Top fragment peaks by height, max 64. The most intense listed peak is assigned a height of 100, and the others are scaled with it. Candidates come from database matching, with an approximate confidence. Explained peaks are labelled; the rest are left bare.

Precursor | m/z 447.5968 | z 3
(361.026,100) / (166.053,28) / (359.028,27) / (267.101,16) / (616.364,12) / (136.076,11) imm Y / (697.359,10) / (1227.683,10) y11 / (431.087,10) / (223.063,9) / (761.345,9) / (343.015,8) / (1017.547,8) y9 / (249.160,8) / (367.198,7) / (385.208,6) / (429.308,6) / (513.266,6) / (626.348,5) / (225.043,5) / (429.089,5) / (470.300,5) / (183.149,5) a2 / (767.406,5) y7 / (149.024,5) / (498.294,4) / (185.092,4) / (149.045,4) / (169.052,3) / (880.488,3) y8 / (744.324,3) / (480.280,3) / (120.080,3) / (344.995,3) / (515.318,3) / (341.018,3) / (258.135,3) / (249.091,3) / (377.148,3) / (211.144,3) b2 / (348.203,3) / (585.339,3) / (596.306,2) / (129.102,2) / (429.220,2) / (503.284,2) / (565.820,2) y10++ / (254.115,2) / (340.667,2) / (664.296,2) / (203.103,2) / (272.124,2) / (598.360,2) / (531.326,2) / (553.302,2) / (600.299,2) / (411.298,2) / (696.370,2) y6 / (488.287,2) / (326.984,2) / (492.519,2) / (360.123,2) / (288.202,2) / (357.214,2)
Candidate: LPLHIASKKGNY [good, 90%]
Mods: none | Molecular formula: C62H101N17O16 | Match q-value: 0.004 | Taxon: Homo sapiens | Order not shown by the fragments: S7-Y12

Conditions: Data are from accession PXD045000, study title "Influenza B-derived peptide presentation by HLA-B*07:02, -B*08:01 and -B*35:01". Source species: Homo sapiens. Recorded for this sample: strain: C1R.B*35:01; material: B-lymphoblastoid cells; genotype: transfected with HLA-B*35:01; treatment: uninfected; extract: HLA class I peptides immunopurified with W6/32 antibody; fraction: pool 5. The peptides were analyzed without enzymatic digestion. Acquired on Q Exactive.